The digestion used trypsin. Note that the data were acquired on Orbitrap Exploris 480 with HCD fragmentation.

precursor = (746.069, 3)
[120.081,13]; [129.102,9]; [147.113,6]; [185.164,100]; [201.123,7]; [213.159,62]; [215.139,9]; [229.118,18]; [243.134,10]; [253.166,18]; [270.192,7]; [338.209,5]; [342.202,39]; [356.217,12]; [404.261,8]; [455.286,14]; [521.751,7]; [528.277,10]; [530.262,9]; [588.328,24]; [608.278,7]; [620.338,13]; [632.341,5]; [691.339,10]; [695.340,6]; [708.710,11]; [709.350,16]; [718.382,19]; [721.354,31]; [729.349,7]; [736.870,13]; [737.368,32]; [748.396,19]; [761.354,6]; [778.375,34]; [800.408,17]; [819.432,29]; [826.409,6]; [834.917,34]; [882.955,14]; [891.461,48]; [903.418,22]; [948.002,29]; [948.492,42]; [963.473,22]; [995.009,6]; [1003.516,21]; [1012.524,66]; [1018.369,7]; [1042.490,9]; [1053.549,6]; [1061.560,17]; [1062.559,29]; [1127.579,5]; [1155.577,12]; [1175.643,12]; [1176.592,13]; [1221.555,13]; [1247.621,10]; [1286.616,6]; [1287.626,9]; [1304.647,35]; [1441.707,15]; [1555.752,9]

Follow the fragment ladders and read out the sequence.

The precursor ion (m/z 746.069, charge 3+) has a neutral mass of 2235.185 Da.

y ions in order from the C-terminus, measured from water plus a proton (19.018):
y1 147.113: +128.095 = K
y3 404.261: +257.148 = possibly E + K, or R + T (order not shown)
y5 620.338: +216.077 = possibly D + T, or E + S (order not shown)
y6 748.396: +128.058 = Q
y7 819.432: +71.036 = A
y9 1061.560: +242.128 = possibly E + L/I, or K + N (order not shown)
y10 1176.592: +115.032 = D
y11 1247.621: +71.029 = A
y12 1304.647: +57.026 = G
y13 1441.707: +137.060 = H
y14 1555.752: +114.045 = N
Spacing between the final y ion and MH+: 680.44 = a stretch of undetermined residues

b series, N-terminal end first, starting from the mass of a proton (1.007):
b2 213.159: +212.152 = possibly L/I + V (order not shown)
b3 342.202: +129.043 = E
b4 455.286: +113.084 = L/I
b 1175.643: +720.357 = a stretch of undetermined residues

From b 455.286, y 1555.752 and the neutral mass: 226.16 = a gap consistent with L/I + L/I

So far the sequence reads [212.152 Da]EL[226.16 Da]NHGAD[242.128 Da]AQ[216.077 Da][257.148 Da]K, with masses in place of the unread parts. Leu and Ile weigh the same, so both are written L.

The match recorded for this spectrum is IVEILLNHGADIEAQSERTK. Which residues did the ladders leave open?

212.152: IV, 212.152 by calculation
226.16: LL, 226.168 by calculation
242.128: IE, 242.127 by calculation
216.077: SE, 216.075 by calculation
257.148: RT, 257.149 by calculation
Peptide mass: 2235.186 Da (calculated).

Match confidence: very strong, 99%
Ion assignments: 185.164 a2; 1012.524 y18^2; 213.159 b2; 891.461 y16^2; 342.202 b3; 1304.647 y12; 834.917 y15^2; 778.375 y14^2; 721.354 y13^2; 948.002 y17^2; 819.432 y7; 588.328 b11^2; 1003.516 y18-18^2; 748.396 y6; 229.118 int(VE); 1061.560 y9; 1441.707 y13; 455.286 b4; 882.955 y16-17^2; 620.338 y5; 1176.592 y10; 356.217 int(EIL); 1175.643 b11; 243.134 int(EI); 1247.621 y11; 1287.626 y12-17; 1555.752 y14; 215.139 int(EI-28); 129.102 y1-18; 404.261 y3; 201.123 int(VE-28); 826.409 y15-17^2; 147.113 y1; 1053.549 y19-17^2; 338.209 int(EIL-18); 632.341 y17^3